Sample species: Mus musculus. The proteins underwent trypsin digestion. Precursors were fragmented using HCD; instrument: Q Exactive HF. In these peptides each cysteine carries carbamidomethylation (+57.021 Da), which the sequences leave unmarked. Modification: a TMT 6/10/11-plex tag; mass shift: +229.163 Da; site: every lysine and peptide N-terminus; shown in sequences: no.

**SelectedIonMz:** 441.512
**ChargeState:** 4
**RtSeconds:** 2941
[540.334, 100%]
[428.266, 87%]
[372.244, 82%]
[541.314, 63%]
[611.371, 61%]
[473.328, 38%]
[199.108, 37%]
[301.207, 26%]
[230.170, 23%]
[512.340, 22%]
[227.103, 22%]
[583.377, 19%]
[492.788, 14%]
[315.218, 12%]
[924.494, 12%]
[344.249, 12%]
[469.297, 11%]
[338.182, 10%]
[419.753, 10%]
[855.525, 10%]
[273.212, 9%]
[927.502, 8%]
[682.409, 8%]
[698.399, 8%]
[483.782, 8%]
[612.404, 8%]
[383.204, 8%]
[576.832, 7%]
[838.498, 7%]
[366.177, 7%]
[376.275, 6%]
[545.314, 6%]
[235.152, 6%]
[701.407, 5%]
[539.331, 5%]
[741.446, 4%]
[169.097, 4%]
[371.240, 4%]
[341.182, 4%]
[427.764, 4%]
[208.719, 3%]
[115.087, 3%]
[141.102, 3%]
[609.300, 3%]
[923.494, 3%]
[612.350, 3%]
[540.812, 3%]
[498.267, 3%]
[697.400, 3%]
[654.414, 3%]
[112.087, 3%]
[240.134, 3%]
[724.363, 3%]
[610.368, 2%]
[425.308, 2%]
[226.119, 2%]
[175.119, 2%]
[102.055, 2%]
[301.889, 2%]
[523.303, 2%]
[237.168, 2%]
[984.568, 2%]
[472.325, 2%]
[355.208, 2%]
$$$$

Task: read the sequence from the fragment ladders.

With a charge of 4+, the precursor at m/z 441.512 amounts to 1762.019 Da as a neutral molecule.

For the y series, read from the C-terminus and start from water plus a proton (19.018):
y1 376.275: +357.257 = K(+229.16)
y2 473.328: +97.053 = P
y(n) 855.525: +382.197 = residues not identified by this step
y(n) 984.568: +129.043 = E
Interval from the last y ion to the full peptide (MH+): 778.46 = residues not identified by this step

b-ion ladder, read starting at the N-terminus, from a single proton (1.007):
b1 301.207: +300.200 = A with the terminal +229.16
b2 372.244: +71.037 = A
b3 469.297: +97.053 = P
b4 540.334: +71.037 = A
b5 611.371: +71.037 = A
b6 682.409: +71.038 = A

b 682.409 plus y 984.568 differs from the neutral mass plus two protons by 97.06 = P

That gives AAPAAAPE{382.197}PK; these steps do not settle the rest.

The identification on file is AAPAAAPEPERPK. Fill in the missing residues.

Gap 382.197 -> PER (382.196)
Total: 1762.014 Da calculated, 1762.019 Da from the precursor.

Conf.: firm
Identified fragments: 540.334 = b4, 428.266 = y5²⁺, 372.244 = b2, 541.314 = y7²⁺, 611.371 = b5, 473.328 = y2, 199.108 = internal PE-CO, 301.207 = b1, 230.170 = tag ion, 512.340 = a4, 227.103 = internal PE, 583.377 = a5, 492.788 = y6²⁺, 315.218 = y3²⁺, 344.249 = a2, 469.297 = b3, 419.753 = y5-NH3²⁺, 855.525 = y5, 273.212 = a1, 682.409 = b6, 483.782 = y6-H2O²⁺, 612.404 = y3-NH3, 383.204 = internal PER, 576.832 = y8²⁺, 838.498 = y5-NH3, 376.275 = y1, 741.446 = y4-NH3, 169.097 = internal AP, 141.102 = internal AP-CO, 609.300 = internal PEPER, 612.350 = y9²⁺, 654.414 = a6, 112.087 = immonium R-NH3, 240.134 = internal APA, 102.055 = immonium E, 237.168 = y2²⁺, 984.568 = y6